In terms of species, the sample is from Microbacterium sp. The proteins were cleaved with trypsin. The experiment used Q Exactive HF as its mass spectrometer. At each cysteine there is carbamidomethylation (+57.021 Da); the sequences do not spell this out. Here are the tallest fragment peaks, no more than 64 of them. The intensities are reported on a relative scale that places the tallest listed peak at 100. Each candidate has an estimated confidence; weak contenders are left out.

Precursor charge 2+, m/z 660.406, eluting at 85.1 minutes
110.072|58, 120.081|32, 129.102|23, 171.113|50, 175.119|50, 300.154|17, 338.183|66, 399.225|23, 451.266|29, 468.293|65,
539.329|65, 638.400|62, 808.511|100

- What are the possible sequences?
  VALDLGLVAPPVR (almost certain, 99%)

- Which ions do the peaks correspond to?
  {"y8": 808.511, "y4": 468.293, "y5": 539.329, "y6": 638.400, "y1": 175.119, "b2": 171.113, "y4-NH3": 451.266, "b4": 399.225, "int(ALD)": 300.154}

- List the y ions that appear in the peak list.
  y1, y4, y5, y6 and y8.

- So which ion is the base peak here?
  Peak at m/z 808.511, assigned y8: the last 8 residues (GLVAPPVR), charge 1+.